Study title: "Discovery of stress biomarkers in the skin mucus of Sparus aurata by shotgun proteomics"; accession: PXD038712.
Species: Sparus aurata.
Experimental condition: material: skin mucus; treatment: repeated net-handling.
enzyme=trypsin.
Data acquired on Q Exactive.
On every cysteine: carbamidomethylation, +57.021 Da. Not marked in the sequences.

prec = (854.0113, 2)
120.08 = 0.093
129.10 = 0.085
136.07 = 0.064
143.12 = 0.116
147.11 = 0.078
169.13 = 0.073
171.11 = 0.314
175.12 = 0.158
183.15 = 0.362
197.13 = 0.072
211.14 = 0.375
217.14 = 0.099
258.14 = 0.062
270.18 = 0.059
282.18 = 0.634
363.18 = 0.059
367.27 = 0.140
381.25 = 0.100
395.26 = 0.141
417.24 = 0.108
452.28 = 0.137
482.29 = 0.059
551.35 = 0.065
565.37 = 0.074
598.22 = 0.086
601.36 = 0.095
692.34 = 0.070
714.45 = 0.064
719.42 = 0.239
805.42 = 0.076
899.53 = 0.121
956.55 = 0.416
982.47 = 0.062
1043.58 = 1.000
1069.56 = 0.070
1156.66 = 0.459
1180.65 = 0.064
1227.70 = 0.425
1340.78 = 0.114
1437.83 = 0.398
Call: VAVPLAISGGQIAILER - high
Modified residues: none
Calculated mass: 1706.0091 Da
Precursor error: -0.6 ppm
Share of listed intensity explained: 83%
Neutral mass: 1706.008 Da
Residues the ladder does not order: V1-A2, G10-Q11, A13-I14, L15-E16
Peak labels:
120.08 = 0.093 (unknown)
129.10 = 0.085 (unknown)
136.07 = 0.064 (unknown)
143.12 = 0.116 (a2)
147.11 = 0.078 (unknown)
169.13 = 0.073 (VP-CO internal)
171.11 = 0.314 (b2)
175.12 = 0.158 (y1)
183.15 = 0.362 (PL-CO internal)
197.13 = 0.072 (VP internal)
211.14 = 0.375 (PL internal)
217.14 = 0.099 (unknown)
258.14 = 0.062 (ISG internal)
270.18 = 0.059 (b3)
282.18 = 0.634 (PLA internal)
363.18 = 0.059 (unknown)
367.27 = 0.140 (unknown)
381.25 = 0.100 (AVPL internal)
395.26 = 0.141 (PLAI internal)
417.24 = 0.108 (y3)
452.28 = 0.137 (unknown)
482.29 = 0.059 (PLAIS internal)
551.35 = 0.065 (b6)
565.37 = 0.074 (unknown)
598.22 = 0.086 (unknown)
601.36 = 0.095 (y5)
692.34 = 0.070 (unknown)
714.45 = 0.064 (y6)
719.42 = 0.239 (y14²⁺)
805.42 = 0.076 (unknown)
899.53 = 0.121 (y8)
956.55 = 0.416 (y9)
982.47 = 0.062 (unknown)
1043.58 = 1.000 (y10)
1069.56 = 0.070 (unknown)
1156.66 = 0.459 (y11)
1180.65 = 0.064 (unknown)
1227.70 = 0.425 (y12)
1340.78 = 0.114 (y13)
1437.83 = 0.398 (y14)